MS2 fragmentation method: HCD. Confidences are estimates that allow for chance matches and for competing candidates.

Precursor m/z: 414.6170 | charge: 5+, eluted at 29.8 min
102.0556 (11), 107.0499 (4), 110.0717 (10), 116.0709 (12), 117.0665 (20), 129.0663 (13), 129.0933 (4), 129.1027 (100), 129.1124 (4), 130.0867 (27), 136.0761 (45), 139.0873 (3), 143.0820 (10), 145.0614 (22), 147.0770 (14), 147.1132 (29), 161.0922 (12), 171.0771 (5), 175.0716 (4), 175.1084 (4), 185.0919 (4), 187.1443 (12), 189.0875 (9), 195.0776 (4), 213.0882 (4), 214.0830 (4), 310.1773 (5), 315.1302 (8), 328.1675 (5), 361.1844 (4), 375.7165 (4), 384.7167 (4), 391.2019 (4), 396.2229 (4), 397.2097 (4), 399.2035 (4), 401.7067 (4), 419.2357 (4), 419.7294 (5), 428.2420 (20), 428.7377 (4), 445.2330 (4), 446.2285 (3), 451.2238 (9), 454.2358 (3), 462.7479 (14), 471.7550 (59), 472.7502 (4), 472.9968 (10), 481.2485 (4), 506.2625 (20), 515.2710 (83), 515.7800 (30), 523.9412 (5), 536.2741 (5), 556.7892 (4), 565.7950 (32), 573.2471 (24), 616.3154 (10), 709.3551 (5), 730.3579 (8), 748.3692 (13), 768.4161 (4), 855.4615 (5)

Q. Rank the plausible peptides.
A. GSSTIKYTTTSSSSRKSYK
Match probability: 99%
Competing matches: none close

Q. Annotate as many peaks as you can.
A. {"a2": 117.0665, "y1-H2O": 129.1027, "imm R": 129.1124, "y1-NH3": 130.0867, "imm Y": 136.0761, "b2": 145.0614, "y2-NH3++": 147.0770, "y1": 147.1132, "int ST-CO": 161.0922, "int ST-H2O": 171.0771, "int SS": 175.0716, "int ST": 189.0875, "b3-H2O": 214.0830, "y2": 310.1773, "b4-H2O": 315.1302, "y6-H2O++": 375.7165, "y3": 397.2097, "y7-H2O++": 419.2357, "y7-NH3++": 419.7294, "y7++": 428.2420, "b5": 446.2285, "y8-H2O++": 462.7479, "y8++": 471.7550, "y9-H2O++": 506.2625, "y9++": 515.2710, "y10-H2O++": 556.7892, "y10++": 565.7950, "y11++": 616.3154, "y13++": 748.3692, "y7": 855.4615}

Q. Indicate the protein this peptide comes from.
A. Keratin, type II cytoskeletal 6A (KRT6A, P02538), residues 545 to 563 (not unique: other genes encoding it, 2).

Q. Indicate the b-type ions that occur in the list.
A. b2 and b5.

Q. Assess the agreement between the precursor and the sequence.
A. +2.4 ppm, based on a calculated m/z of 414.6160.